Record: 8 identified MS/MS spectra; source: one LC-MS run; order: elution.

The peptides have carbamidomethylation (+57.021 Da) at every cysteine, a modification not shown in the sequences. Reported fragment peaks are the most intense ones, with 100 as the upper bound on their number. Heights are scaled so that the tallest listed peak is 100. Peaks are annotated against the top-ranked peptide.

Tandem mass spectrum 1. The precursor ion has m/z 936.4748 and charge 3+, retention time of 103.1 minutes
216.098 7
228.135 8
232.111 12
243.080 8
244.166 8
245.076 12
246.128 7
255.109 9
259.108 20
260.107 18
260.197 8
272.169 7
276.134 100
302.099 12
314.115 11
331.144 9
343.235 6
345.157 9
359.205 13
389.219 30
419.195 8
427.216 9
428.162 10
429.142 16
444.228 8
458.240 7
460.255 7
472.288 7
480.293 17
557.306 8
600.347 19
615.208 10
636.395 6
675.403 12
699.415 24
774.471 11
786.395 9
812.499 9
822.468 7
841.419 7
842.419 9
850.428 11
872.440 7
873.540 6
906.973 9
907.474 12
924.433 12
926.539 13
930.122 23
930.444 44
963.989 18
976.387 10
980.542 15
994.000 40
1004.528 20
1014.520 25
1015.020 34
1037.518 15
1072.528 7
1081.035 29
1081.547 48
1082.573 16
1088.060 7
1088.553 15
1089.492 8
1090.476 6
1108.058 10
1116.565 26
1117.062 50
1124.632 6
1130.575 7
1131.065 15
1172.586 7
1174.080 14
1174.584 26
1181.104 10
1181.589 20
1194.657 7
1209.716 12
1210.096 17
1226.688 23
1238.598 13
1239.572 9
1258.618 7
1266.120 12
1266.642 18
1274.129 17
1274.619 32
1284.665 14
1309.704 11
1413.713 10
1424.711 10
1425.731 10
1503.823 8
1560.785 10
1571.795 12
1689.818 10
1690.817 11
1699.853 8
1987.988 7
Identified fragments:
260.20 y2
675.40 y6
774.47 y7
873.54 y8
1124.63 y11
1284.67 y12
1413.71 y13
1560.79 y14
1689.82 y15
994.00 y18²⁺
1037.52 y19²⁺
1081.04 y20²⁺
1130.58 y21²⁺
1174.08 y22²⁺
276.13 b2
389.22 b3
460.26 b4
1072.53 y20-NH3²⁺
259.11 b2-NH3
427.22 int. PSIE
1174.58 y22²⁺ isotope
1690.82 y15 isotope
Leading candidate: FQLASVSSPSIEFECGGHVVNSTIIK as its M+1 isotope
P(correct): 99%
PTMs: only the fixed ones | Elemental formula: C124H196N32O40S | Intensity explained: 28% | Cleavages seen: 16 of 25

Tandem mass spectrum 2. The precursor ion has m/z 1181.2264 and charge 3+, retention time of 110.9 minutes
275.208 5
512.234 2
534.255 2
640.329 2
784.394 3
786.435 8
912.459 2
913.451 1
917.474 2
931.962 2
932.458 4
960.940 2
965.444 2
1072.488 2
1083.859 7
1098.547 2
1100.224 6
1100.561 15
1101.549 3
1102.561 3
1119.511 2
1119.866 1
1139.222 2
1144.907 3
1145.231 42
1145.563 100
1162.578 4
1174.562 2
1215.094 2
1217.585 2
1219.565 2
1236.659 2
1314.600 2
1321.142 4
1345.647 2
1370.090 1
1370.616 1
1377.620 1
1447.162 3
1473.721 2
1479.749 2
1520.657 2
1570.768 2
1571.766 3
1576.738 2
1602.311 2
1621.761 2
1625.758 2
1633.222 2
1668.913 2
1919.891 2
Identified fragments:
275.21 y2
786.44 y7
917.47 y8
1102.56 y10
1217.59 y11
1345.65 y12
1473.72 y13
1314.60 y23²⁺
1447.16 y25²⁺
534.26 b5
784.39 b7
912.46 b8
1072.49 b9
1520.66 b13
1919.89 b17
1219.57 b21²⁺
1377.62 b24²⁺
1633.22 b29²⁺
1576.74 y27-NH3²⁺
1174.56 prec-H2O³⁺
Leading candidate: AIADYLHQCGFEDTLNAFKQDANMPGELDKK as its M+2 isotope
P(correct): 90%
PTMs: only the fixed ones | Elemental formula: C154H235N41O51S2 | Intensity explained: 18% | Cleavages seen: 14 of 30 | Source protein: Lissencephaly-1 homolog (v1g242515, A7S338) | Protein positions: 14-44

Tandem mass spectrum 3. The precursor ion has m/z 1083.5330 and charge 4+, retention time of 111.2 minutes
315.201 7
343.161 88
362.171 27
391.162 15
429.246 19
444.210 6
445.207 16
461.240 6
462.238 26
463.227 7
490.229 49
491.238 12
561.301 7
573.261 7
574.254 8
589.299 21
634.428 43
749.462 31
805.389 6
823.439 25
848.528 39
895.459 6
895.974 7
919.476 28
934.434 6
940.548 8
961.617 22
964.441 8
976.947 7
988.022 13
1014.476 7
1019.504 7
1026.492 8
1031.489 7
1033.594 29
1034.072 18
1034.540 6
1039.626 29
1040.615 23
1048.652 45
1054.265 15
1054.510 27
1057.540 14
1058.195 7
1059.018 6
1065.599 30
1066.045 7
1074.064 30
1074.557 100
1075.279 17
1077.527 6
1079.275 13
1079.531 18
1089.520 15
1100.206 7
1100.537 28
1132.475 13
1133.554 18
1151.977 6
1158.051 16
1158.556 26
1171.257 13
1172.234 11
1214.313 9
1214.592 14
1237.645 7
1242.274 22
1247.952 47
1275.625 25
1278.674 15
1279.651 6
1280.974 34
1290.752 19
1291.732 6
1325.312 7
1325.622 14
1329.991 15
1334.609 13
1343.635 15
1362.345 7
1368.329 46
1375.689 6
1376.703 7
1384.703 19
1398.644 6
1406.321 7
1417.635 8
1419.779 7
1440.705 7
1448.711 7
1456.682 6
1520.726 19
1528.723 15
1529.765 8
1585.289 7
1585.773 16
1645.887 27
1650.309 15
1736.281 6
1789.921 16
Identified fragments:
634.43 y5
749.46 y6
848.53 y7
961.62 y8
1048.65 y9
1290.75 y11
1419.78 y12
1645.89 y14
823.44 y14²⁺
1789.92 y16
895.46 y16²⁺
1089.52 y19²⁺
1158.05 y20²⁺
1214.59 y21²⁺
1278.67 y22²⁺
1384.70 y24²⁺
1448.71 y25²⁺
1528.72 y26²⁺
1019.50 y26³⁺
1585.29 y27²⁺
1100.21 y28³⁺
1171.26 y30³⁺
1247.95 y32³⁺
1280.97 y33³⁺
1329.99 y34³⁺
1368.33 y35³⁺
1026.49 y35⁴⁺
343.16 b3
490.23 b4
589.30 b5
1133.55 b19²⁺
1375.69 y24-H2O²⁺
1014.48 b9-H2O
1417.64 b12-NH3
1334.61 b23-NH3²⁺
462.24 a4
561.30 a5
362.17 int. DFV
391.16 int. QDF
444.21 int. VTEN
1100.54 y28³⁺ isotope
1158.56 y20²⁺ isotope
Leading candidate: VQDFVTENVELCQPDKIHICDGSPEENQSLVDFLVKK as its M+1 isotope
P(correct): 90%
Lower-ranked matches: VQDFVTEN(deam)VELCQPDKIHICDGSPEENQSLVDFLVKK (5%)
The 1 Da shift has two readings: isotope or deamidation.
PTMs: only the fixed ones | Elemental formula: C188H297N49O64S2 | Intensity explained: 53% | Cleavages seen: 24 of 36 | Source protein: phosphoenolpyruvate carboxykinase (GTP) (NEMVEDRAFT_v1g103590, A7S418) | Protein positions: 20-56

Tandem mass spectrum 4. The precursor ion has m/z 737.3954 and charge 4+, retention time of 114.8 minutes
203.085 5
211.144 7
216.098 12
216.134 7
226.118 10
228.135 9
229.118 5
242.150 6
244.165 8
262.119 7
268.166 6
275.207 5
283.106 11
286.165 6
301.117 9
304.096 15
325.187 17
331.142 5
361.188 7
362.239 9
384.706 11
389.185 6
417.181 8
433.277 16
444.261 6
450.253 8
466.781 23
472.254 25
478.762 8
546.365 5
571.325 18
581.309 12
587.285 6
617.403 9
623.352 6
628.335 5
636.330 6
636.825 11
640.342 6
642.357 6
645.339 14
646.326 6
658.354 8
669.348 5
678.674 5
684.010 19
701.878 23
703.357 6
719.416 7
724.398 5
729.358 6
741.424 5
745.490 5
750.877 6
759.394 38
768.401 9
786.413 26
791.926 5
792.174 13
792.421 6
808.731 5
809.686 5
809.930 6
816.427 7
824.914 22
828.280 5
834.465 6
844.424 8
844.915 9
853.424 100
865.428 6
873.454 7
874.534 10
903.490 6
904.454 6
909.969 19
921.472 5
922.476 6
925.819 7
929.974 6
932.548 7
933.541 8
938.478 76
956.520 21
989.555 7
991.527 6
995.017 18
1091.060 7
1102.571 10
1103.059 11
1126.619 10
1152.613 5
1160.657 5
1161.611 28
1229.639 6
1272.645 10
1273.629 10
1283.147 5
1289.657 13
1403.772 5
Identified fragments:
275.21 y2
362.24 y3
433.28 y4
546.37 y5
617.40 y6
745.49 y7
874.53 y8
989.56 y9
1161.61 y11
581.31 y11²⁺
1289.66 y12
645.34 y12²⁺
701.88 y13²⁺
759.39 y14²⁺
824.91 y15²⁺
853.42 y16²⁺
909.97 y17²⁺
938.48 y18²⁺
995.02 y19²⁺
1102.57 y21²⁺
768.40 y22³⁺
268.17 b3
642.36 b6
741.42 b7
956.52 b9
1126.62 b11
1272.65 y12-NH3
636.33 y12-H2O²⁺
636.83 y12-NH3²⁺
750.88 y14-NH3²⁺
844.42 y16-H2O²⁺
844.92 y16-NH3²⁺
929.97 y18-NH3²⁺
724.40 b7-NH3
1283.15 b25-H2O²⁺
211.14 int. LP
216.10 int. SQ
216.13 int. SK
228.14 int. IN
229.12 int. DI
242.15 int. QL
262.12 int. NF
304.10 int. GMD
325.19 int. PIN
361.19 int. NFV
417.18 int. LGMD
472.25 int. PINF
571.33 int. PINFV
658.35 int. PINFVS
Leading candidate: GLPINFVSQLGLGMDIQGDDEKAIASKK as its M+2 isotope
P(correct): 99%
PTMs: none | Elemental formula: C129H214N34O42S | Intensity explained: 65% | Cleavages seen: 20 of 27 | Source protein: Bifunctional lysine-specific demethylase and histidyl-hydroxylase (NEMVEDRAFT_v1g216486, A7SRW4) | Protein positions: 27-54

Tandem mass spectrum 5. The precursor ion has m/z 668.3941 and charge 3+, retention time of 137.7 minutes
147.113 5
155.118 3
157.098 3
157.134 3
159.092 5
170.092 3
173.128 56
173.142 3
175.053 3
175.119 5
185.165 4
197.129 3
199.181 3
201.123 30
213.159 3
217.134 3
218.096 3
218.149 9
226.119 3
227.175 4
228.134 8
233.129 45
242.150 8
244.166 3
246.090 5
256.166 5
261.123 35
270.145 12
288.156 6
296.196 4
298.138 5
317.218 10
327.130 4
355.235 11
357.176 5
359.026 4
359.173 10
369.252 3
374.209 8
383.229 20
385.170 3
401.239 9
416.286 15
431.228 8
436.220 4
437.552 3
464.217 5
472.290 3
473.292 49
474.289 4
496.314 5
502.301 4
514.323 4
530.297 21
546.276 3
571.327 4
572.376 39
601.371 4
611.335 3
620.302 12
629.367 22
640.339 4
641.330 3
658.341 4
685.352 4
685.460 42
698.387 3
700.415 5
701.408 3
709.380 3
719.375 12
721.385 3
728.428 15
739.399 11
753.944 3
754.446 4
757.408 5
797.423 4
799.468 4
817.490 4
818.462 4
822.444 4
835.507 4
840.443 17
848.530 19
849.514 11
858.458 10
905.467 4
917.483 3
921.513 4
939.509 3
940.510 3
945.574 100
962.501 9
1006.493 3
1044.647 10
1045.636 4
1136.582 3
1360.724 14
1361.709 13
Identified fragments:
147.11 y1
218.15 y2
317.22 y3
416.29 y4
572.38 y6
685.46 y7
848.53 y8
945.57 y9
473.29 y9²⁺
1044.65 y10
201.12 b2
288.16 b3
401.24 b4
514.32 b5
757.41 b7
858.46 b8
270.15 b3-H2O
383.23 b4-H2O
496.31 b5-H2O
739.40 b7-H2O
840.44 b8-H2O
939.51 b9-H2O
173.13 a2
157.10 int. GV
197.13 int. VP
199.18 int. LL-CO
227.18 int. LL
233.13 int. PY-CO
242.15 int. LQ
256.17 int. GVV
261.12 int. PY
296.20 int. VVP
355.24 int. LLQ
357.18 int. LQD
369.25 int. IGVV
374.21 int. PYI
431.23 int. PYIG
530.30 int. PYIGV
629.37 int. PYIGVV
940.51 b9-H2O isotope
Leading candidate: SLSLLQDTVVPYIGVVVAK as its M+2 isotope
P(correct): 99%
PTMs: none | Elemental formula: C93H157N21O27 | Intensity explained: 70% | Cleavages seen: 15 of 18 | Source protein: Exportin-2 (NEMVEDRAFT_v1g185581, A7S4K7) | Protein positions: 537-555

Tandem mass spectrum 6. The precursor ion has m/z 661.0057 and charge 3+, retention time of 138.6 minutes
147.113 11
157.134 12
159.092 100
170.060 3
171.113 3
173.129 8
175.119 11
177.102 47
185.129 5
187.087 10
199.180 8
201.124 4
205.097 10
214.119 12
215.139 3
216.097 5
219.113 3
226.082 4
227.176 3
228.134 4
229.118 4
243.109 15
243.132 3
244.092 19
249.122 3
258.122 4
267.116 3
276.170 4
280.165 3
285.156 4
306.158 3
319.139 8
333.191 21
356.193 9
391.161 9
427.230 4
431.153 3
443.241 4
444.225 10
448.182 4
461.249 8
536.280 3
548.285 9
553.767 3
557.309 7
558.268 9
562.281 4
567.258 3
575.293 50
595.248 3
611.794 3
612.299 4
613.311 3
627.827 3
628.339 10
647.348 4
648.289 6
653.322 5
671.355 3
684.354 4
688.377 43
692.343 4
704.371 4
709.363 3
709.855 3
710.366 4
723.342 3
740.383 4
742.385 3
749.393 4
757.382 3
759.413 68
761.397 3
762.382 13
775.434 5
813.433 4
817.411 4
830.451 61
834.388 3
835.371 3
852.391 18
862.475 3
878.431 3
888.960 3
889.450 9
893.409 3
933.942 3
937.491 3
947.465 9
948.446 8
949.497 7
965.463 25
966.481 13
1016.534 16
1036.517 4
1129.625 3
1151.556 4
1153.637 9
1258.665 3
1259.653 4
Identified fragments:
147.11 y1
333.19 y2
461.25 y3
575.29 y4
688.38 y5
759.41 y6
830.45 y7
1016.53 y8
1129.63 y9
1258.67 y10
888.96 y14²⁺
205.10 b2
319.14 b3
448.18 b4
595.25 b5
723.34 b6
852.39 b7
965.46 b8
1151.56 b9
611.79 b10²⁺
443.24 y3-H2O
444.23 y3-NH3
558.27 y4-NH3
671.36 y5-NH3
742.39 y6-NH3
813.43 y7-NH3
187.09 b2-H2O
431.15 b4-NH3
834.39 b7-H2O
835.37 b7-NH3
947.47 b8-H2O
948.45 b8-NH3
177.10 a2
567.26 a5
157.13 int. AL-CO
185.13 int. AL
215.14 int. EL-CO
216.10 int. NE-CO
226.08 int. NE-H2O
228.13 int. LN
243.11 int. NQ
243.13 int. EL
244.09 int. NE
258.12 int. WA
276.17 int. FK
356.19 int. LNQ
391.16 int. FNE
427.23 int. ALNQ
557.31 int. KELW
159.09 imm. W
612.30 b10²⁺ isotope
Leading candidate: GFNEFKELWAALNQWK
P(correct): 99%
PTMs: none | Elemental formula: C95H133N23O24 | Intensity explained: 74% | Cleavages seen: 14 of 15 | Source protein: EF-hand domain-containing protein (NEMVEDRAFT_v1g81972, A7RI54) | Protein positions: 60-75

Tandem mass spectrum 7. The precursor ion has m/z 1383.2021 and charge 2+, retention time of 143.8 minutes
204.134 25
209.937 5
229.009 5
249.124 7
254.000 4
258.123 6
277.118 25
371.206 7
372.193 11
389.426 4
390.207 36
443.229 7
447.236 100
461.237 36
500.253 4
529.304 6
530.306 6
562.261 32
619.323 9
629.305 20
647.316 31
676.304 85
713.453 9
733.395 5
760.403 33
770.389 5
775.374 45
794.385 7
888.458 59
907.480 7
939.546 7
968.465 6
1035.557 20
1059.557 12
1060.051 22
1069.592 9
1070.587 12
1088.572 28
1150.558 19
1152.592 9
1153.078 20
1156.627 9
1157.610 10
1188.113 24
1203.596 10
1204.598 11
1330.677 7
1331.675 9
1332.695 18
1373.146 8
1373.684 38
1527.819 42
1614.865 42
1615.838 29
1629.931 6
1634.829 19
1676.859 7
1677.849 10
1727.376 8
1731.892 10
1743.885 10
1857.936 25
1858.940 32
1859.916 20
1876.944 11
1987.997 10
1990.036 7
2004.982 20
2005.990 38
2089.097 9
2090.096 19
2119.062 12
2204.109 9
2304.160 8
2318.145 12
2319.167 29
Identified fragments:
204.13 y2
447.24 y4
562.26 y5
676.30 y6
775.37 y7
888.46 y8
1088.57 y10
1203.60 y11
1331.68 y12
1527.82 y14
1614.87 y15
1743.89 y16
1857.94 y17
2004.98 y18
1059.56 y19²⁺
2304.16 y20
1152.59 y20²⁺
277.12 b2
390.21 b3
461.24 b4
647.32 b5
760.40 b6
907.48 b7
1150.56 b9
1676.86 b14
1876.94 b16
1990.04 b17
2089.10 b18
2318.15 b20
1188.11 b21²⁺
1988.00 y18-NH3
372.19 b3-H2O
443.23 b4-H2O
629.31 b5-H2O
1858.94 b16-H2O
1859.92 b16-NH3
249.12 a2
619.32 a5
1373.68 prec-H2O²⁺
258.12 int. AW
371.21 int. LAW
1060.05 y19²⁺ isotope
1204.60 y11 isotope
1677.85 b14 isotope
2005.99 y18 isotope
2090.10 b18 isotope
2319.17 b20 isotope
Leading candidate: EFLAWLFNESPVKDTVLVNDGWGK as its M+1 isotope
P(correct): 99%
PTMs: none | Elemental formula: C130H190N30O37 | Intensity explained: 80% | Cleavages seen: 19 of 23 | Source protein: alpha-L-fucosidase (NEMVEDRAFT_v1g120822, A7SJT4) | Protein positions: 240-263

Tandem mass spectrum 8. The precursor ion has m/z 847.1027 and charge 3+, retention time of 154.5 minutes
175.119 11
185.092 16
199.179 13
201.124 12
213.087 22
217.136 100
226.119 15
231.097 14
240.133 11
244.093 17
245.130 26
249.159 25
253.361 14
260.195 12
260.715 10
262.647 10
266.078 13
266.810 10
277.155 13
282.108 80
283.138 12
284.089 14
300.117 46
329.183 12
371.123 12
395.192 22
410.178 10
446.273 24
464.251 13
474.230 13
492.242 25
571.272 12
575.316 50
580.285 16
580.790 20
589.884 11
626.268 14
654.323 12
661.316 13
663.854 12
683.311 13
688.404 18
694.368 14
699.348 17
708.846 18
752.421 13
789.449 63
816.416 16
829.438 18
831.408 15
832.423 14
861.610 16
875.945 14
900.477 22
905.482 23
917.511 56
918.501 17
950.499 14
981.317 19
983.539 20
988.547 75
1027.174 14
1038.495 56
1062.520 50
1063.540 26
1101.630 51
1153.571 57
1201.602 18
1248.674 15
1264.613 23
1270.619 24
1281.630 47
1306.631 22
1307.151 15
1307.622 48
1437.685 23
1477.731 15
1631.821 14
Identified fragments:
260.20 y2
446.27 y3
575.32 y4
688.40 y5
789.45 y6
917.51 y7
988.55 y8
1101.63 y9
277.16 b2
492.24 b5
1062.52 b10
1306.63 b12
1437.69 b13
900.48 y7-NH3
474.23 b5-H2O
249.16 a2
464.25 a5
329.18 int. GSAI
Leading candidate: IYGSAIVNEDPFMLAQTLEWIK as its M+1 isotope
P(correct): 99%
PTMs: none | Elemental formula: C118H180N26O34S | Intensity explained: 31% | Cleavages seen: 12 of 21

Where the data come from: The sample was taken from Nematostella vectensis. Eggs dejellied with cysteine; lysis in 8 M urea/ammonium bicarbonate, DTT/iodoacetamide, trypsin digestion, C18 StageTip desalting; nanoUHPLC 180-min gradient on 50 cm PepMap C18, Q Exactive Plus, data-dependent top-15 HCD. Digestion: trypsin. Fragmentation | HCD.